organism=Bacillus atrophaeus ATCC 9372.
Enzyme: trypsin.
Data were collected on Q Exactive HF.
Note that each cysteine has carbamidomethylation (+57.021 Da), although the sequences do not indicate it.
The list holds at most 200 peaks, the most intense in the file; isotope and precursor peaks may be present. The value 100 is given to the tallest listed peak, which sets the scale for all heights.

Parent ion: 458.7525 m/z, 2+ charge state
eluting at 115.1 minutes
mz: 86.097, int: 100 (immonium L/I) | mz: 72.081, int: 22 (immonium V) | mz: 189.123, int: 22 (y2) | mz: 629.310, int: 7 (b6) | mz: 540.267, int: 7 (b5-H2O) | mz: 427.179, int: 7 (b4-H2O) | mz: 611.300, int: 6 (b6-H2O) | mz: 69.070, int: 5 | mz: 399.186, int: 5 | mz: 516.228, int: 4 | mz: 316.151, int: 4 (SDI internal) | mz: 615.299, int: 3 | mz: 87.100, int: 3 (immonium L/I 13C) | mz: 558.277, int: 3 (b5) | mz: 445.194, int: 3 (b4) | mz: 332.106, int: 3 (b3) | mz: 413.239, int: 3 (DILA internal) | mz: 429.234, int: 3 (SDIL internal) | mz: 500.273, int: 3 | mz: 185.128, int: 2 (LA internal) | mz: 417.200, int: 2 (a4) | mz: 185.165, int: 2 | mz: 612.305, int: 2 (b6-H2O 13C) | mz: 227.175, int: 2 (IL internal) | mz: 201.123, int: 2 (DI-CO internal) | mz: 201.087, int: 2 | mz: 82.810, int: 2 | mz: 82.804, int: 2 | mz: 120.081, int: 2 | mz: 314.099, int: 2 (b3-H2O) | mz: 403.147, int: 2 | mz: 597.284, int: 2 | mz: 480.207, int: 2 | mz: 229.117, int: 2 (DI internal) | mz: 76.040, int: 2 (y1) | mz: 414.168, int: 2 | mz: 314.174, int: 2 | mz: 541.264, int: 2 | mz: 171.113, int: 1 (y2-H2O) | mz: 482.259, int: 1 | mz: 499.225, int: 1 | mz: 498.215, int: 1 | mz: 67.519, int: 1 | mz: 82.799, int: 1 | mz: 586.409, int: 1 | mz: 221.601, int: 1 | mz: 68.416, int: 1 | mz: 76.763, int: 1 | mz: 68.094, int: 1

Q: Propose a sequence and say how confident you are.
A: {"ESDILAVIG": "high"}

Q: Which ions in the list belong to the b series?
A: b3, b4, b5 and b6.

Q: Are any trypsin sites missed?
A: None were missed.

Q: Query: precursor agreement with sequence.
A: The error is -0.9 ppm, given a calculated m/z of 458.7529.